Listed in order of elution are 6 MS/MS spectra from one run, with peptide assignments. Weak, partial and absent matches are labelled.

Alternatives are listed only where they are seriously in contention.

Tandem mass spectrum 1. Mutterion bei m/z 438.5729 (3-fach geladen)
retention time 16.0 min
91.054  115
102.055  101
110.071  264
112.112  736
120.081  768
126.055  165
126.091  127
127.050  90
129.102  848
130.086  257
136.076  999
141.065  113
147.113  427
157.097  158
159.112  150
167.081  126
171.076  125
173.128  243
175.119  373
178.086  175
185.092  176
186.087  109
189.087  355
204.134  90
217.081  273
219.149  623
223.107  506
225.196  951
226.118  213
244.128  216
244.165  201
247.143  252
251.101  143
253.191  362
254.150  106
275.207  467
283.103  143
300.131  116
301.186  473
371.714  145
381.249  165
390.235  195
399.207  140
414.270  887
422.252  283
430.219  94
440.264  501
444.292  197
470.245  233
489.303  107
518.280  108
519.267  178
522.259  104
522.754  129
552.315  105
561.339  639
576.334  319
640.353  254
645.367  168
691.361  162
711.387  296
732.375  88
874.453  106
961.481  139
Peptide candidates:
1) PVRTQEEEVVK - favoured, 75%
2) HADFKGPFLGPK - outside chance, 10%
More than one sequence is compatible with the scan.
Measured neutral mass: 1312.697 Da
Labelled peaks for the first candidate: 102.06 [imm E], 129.10 [y1-H2O], 130.09 [y1-NH3], 147.11 [y1], 173.13 [y3²⁺], 732.38 [y6], 961.48 [y8]

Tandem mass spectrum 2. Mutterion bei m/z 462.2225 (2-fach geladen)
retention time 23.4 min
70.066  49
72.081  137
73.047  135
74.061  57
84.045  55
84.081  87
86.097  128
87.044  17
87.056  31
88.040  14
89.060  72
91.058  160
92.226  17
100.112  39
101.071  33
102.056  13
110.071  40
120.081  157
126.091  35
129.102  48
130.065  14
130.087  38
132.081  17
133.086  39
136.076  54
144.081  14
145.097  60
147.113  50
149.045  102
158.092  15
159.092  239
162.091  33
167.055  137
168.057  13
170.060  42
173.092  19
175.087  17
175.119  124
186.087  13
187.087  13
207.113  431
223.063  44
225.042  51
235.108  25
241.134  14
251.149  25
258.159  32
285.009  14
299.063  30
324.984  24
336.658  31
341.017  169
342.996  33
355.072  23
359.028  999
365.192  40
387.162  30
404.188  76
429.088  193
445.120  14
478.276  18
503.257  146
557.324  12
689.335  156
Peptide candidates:
1) SFWVNDR - probable, 90%
PTMs: none | Theoretical neutral mass: 922.4297 Da | Share of listed intensity explained: 32% | Measured neutral mass: 922.430 Da
Labelled peaks: 72.08 [imm V], 87.06 [imm N], 88.04 [imm D], 120.08 [imm F], 158.09 [y1-NH3], 159.09 [imm W], 175.12 [y1], 207.11 [a2], 235.11 [b2], 336.66 [y5-NH3²⁺], 387.16 [y3-NH3], 404.19 [y3], 503.26 [y4], 689.34 [y5]

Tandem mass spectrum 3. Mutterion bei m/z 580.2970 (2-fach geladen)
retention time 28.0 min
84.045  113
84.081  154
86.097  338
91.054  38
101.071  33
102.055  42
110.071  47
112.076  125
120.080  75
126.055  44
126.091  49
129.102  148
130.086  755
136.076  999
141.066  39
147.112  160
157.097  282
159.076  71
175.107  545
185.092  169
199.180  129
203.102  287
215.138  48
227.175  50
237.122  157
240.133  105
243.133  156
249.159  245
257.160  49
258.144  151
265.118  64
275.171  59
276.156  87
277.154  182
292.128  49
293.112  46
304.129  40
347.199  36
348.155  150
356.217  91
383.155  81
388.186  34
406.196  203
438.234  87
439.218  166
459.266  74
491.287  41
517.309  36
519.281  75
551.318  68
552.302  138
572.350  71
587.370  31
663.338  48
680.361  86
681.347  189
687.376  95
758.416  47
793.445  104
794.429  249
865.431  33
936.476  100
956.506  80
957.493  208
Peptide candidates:
1) TTYLELYQ[Deamidated]K - favoured, 65%
Measured neutral mass: 1158.579 Da
Labelled peaks: 84.05 [imm E-H2O], 84.08 [imm K-NH3], 86.10 [imm L/I], 102.06 [imm E], 129.10 [y1-H2O], 130.09 [y1-NH3], 136.08 [imm Y], 147.11 [y1], 175.11 [a2], 185.09 [b2-H2O], 203.10 [b2], 215.14 [int(LE-CO)], 237.12 [int(TY-CO)], 243.13 [int(LE)], 249.16 [int(YL-CO)], 258.14 [y2-H2O], 265.12 [int(TY)], 276.16 [y2], 277.15 [int(YL)], 293.11 [int(YQ[Deamidated])], 348.16 [b3-H2O], 356.22 [int(LEL)], 388.19 [int(YLE-H2O)], 406.20 [int(YLE)], 439.22 [y3], 519.28 [int(YLEL)], 552.30 [y4], 663.34 [y5-H2O], 681.35 [y5], 794.43 [y6], 957.49 [y7]

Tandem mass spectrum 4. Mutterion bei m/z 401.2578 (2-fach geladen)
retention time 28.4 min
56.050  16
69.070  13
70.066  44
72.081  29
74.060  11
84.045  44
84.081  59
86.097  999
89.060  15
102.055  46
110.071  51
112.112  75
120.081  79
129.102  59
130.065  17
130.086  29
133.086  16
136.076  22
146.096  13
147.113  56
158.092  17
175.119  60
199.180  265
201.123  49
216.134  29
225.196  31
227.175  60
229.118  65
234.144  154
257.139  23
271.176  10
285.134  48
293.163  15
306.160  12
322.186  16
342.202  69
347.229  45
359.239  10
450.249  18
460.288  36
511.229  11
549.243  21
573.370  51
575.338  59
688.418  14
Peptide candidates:
1) LIDISIK - uncertain, 45%
2) ILLDVKT - outside chance, 5%
More than one sequence is compatible with the scan.
Measured neutral mass: 800.501 Da
Labelled peaks for the first candidate: 84.08 [imm K-NH3], 86.10 [imm L/I], 129.10 [y1-H2O], 130.09 [y1-NH3], 147.11 [y1], 199.18 [a2], 201.12 [int(IS)], 227.18 [b2], 229.12 [int(ID)], 342.20 [b3], 347.23 [y3], 575.34 [y5], 688.42 [y6]

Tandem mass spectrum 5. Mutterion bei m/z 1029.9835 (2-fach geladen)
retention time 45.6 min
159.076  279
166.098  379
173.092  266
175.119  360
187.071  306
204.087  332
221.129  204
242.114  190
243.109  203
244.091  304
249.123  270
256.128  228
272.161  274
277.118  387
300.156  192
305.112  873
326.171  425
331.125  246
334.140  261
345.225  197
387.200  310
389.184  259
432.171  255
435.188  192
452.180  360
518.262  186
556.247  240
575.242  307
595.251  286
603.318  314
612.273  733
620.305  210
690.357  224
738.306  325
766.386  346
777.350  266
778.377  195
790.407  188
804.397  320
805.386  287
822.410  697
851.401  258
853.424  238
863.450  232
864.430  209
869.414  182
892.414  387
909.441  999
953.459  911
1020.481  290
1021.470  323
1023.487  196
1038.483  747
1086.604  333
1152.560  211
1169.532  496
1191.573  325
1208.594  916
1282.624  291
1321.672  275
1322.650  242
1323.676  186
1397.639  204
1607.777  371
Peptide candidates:
1) [Delta:H(2)C(2)]-YDFPLDISEPHNAFPDR - probable, 85%
PTMs: an acetaldehyde adduct on the N-terminus | Theoretical neutral mass: 2057.9483 Da | Share of listed intensity explained: 28% | Measured neutral mass: 2057.952 Da
Labelled peaks: 175.12 [y1], 277.12 [a2], 305.11 [b2], 326.17 [int(PLD)], 387.20 [y3], 452.18 [b3], 777.35 [b6], 804.40 [y14²⁺], 869.41 [y15-NH3²⁺], 953.46 [y8], 1021.47 [parent-NH3²⁺], 1169.53 [y10], 1282.62 [y11], 1397.64 [y12], 1607.78 [y14]

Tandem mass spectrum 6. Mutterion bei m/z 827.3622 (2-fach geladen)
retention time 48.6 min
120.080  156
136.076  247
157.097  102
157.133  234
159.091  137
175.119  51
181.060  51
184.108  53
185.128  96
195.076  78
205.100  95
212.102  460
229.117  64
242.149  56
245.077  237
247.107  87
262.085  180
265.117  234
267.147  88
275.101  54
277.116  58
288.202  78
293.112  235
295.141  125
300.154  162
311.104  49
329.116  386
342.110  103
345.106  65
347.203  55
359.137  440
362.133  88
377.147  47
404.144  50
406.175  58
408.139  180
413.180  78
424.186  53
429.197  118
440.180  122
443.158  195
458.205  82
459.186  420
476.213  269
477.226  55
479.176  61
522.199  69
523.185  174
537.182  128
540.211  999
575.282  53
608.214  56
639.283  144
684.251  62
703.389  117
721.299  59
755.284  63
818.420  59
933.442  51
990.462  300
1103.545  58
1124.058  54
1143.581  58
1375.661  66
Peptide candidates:
1) AIDEYEFFVPNM[Oxidation]Y - secure, 99%
PTMs: oxidation on M12 | Theoretical neutral mass: 1652.7069 Da | Share of listed intensity explained: 53% | Measured neutral mass: 1652.710 Da
Labelled peaks: 120.08 [imm F], 136.08 [imm Y], 157.13 [a2], 185.13 [b2], 265.12 [y2-CH4SO], 300.15 [b3], 311.10 [y2-H2O], 329.12 [y2], 359.14 [int(PNM[Oxidation])], 406.18 [int(EFF-H2O)], 408.14 [int(DEY)], 424.19 [int(EFF)], 429.20 [b4], 440.18 [int(YEF)], 443.16 [y3], 458.21 [int(VPNM[Oxidation])], 476.21 [y4-CH4SO], 522.20 [y4-H2O], 523.19 [y4-NH3], 537.18 [int(DEYE)], 540.21 [y4], 575.28 [y5-CH4SO], 639.28 [y5], 721.30 [b6]

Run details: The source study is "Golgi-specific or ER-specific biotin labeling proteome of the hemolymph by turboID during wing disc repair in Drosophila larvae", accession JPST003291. Organism(s): Drosophila melanogaster. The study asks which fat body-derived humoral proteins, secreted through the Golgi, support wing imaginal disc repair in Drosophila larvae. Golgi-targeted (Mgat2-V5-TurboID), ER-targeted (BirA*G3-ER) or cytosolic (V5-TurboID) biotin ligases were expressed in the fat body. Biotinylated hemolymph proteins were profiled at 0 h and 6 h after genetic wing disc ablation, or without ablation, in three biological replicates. Recorded for this sample: material: larval hemolymph; genotype: fat body Mgat2-V5-TurboID (Golgi-targeted); treatment: wing disc ablation. The proteins were cleaved with trypsin. MS instrument: Q Exactive | fragmentation: HCD.